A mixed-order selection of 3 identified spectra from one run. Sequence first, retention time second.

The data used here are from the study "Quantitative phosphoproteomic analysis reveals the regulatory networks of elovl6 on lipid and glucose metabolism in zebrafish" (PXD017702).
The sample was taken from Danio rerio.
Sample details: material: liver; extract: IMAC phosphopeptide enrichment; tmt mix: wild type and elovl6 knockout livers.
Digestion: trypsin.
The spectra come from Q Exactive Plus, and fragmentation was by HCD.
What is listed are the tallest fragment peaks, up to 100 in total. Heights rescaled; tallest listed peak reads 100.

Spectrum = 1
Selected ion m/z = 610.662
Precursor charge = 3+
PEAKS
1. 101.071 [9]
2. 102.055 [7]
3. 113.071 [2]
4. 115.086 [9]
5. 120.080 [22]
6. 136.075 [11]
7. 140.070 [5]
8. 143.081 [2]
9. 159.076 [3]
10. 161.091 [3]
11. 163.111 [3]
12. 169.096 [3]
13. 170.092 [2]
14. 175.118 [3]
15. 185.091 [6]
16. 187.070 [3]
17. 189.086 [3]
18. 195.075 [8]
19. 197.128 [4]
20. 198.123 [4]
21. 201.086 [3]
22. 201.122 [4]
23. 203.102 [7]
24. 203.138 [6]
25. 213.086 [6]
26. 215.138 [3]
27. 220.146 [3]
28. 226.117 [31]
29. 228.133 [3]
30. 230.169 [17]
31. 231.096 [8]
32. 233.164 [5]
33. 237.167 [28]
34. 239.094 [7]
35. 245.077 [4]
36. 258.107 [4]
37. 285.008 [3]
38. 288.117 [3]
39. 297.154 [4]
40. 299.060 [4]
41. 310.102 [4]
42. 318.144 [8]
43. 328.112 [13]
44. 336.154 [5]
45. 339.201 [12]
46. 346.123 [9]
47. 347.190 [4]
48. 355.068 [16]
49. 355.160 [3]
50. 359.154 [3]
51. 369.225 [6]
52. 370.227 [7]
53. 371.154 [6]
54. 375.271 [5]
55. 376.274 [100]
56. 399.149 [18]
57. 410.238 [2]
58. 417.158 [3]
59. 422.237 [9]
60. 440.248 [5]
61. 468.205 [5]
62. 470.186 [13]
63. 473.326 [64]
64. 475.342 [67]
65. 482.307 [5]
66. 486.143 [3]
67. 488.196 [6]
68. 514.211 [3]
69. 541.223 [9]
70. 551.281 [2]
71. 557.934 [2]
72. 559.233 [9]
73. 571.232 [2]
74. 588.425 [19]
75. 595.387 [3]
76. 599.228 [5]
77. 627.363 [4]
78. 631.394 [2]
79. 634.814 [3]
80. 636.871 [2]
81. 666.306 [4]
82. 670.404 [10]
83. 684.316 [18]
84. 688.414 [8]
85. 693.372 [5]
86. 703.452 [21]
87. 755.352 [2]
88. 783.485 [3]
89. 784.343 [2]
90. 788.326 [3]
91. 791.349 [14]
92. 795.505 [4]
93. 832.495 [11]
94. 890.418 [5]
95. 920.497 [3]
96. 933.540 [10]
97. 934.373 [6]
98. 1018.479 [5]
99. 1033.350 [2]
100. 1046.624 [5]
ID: ETDAAAPQLTEDLVK[TMT6plex]
Confidence: confident, 99%
What each peak is:
ion	m/z
imm. Q	101.071
a1	102.055
a2	203.102
b2-18	213.086
whole tag	230.169
b2	231.096
DAA internal	258.107
TDA internal	288.117
APQ internal	297.154
b3-18	328.112
PQL internal	339.201
b3	346.123
TDAA internal	359.154
y1	376.274
b4-18	399.149
APQL internal	410.238
b4	417.158
PQLT internal	440.248
b5-18	470.186
y2	475.342
b5	488.196
b6-18	541.223
b6	559.233
y3	588.425
y9-18^2	627.363
PQLTED internal	684.316
y4	703.452
b8	784.343
y5	832.495
y6	933.540
y7	1046.624
RT (min): 37.4

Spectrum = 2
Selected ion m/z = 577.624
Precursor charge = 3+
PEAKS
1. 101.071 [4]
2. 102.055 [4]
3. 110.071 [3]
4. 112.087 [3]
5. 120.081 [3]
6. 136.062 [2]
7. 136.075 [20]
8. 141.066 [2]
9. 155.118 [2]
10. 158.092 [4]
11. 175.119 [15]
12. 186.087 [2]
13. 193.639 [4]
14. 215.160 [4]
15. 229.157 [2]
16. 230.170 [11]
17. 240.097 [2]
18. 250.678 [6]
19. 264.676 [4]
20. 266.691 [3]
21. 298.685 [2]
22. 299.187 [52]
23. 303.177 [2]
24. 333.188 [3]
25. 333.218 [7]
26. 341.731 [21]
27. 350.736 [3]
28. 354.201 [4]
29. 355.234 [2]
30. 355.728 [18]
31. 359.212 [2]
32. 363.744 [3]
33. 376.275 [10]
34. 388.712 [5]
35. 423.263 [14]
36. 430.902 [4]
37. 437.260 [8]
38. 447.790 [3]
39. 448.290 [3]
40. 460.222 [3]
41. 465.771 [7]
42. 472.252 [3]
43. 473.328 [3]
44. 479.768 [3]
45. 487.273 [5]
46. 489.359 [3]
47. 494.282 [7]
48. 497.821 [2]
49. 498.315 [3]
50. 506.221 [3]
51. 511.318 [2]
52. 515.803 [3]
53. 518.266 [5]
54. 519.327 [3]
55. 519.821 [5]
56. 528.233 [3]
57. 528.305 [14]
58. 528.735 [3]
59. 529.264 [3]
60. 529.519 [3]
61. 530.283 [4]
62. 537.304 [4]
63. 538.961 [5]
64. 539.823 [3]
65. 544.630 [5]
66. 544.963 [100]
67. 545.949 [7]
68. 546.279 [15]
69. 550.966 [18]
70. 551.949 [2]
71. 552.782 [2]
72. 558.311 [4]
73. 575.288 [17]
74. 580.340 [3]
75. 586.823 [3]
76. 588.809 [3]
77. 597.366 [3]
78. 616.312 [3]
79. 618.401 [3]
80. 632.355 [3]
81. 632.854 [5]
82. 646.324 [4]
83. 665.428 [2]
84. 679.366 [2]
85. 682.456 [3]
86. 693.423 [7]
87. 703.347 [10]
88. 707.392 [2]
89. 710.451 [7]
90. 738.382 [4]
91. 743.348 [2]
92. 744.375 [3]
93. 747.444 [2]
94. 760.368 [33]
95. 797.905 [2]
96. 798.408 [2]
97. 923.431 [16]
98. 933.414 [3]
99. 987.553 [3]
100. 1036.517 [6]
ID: [TMT6plex]-RAAS[Phospho]IYGGAGGQGTR
Confidence: confident, 99%
What each peak is:
ion	m/z
imm. Q	101.071
imm. R-17	112.087
imm. Y	136.075
y1-17	158.092
y1	175.119
GQ internal	186.087
b1^2	193.639
b2^2	229.157
whole tag	230.170
b3^2	264.676
b4-98^2	299.187
y3	333.188
b5-98^2	355.728
b6-98^2	437.260
b7-98^2	465.771
b8-98^2	494.282
b3-17	511.318
y5	518.266
prec-98^3	544.963
b10-98^2	558.311
y6	575.288
b11-98^2	586.823
b4-98	597.366
y7	646.324
b13-98^2	679.366
y8	703.347
b5-98	710.451
y9-17	743.348
y9	760.368
y10	923.431
b8-98	987.553
y11	1036.517
RT (min): 18.4

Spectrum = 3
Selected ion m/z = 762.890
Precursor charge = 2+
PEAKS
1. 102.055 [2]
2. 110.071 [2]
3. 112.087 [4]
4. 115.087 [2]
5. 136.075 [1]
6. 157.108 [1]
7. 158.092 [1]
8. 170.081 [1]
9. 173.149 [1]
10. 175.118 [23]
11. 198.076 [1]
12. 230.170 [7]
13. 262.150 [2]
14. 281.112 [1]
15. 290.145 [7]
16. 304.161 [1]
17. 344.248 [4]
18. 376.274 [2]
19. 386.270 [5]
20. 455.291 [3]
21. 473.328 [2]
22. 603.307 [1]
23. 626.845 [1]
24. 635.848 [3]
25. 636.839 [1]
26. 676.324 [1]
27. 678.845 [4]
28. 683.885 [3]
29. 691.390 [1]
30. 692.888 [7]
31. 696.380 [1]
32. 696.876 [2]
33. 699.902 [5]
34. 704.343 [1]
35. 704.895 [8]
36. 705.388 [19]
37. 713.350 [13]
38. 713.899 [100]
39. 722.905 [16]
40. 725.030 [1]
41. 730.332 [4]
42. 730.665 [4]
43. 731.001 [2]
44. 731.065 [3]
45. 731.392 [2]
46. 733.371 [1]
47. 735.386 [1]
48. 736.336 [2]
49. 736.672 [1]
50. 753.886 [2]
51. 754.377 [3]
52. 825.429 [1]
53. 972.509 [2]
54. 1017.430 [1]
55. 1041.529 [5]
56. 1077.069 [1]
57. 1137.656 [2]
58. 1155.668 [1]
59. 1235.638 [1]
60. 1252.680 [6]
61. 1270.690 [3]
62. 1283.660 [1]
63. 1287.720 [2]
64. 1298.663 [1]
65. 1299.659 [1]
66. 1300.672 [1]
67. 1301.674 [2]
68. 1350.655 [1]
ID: [TMT6plex]-RS[Phospho]LQQLAEDR
Confidence: confident, 99%
What each peak is:
ion	m/z
imm. E	102.055
imm. R-17	112.087
y1-18	157.108
y1-17	158.092
y1	175.118
whole tag	230.170
y2	290.145
b1	386.270
b2-98	455.291
y5	603.307
b9-98^2	626.845
y6-18	713.350
prec-98^2	713.899
prec-18^2	753.886
prec-17^2	754.377
y8	972.509
y9-98	1041.529
b8-98	1137.656
b8	1235.638
b9-98	1252.680
b9	1350.655
RT (min): 25.9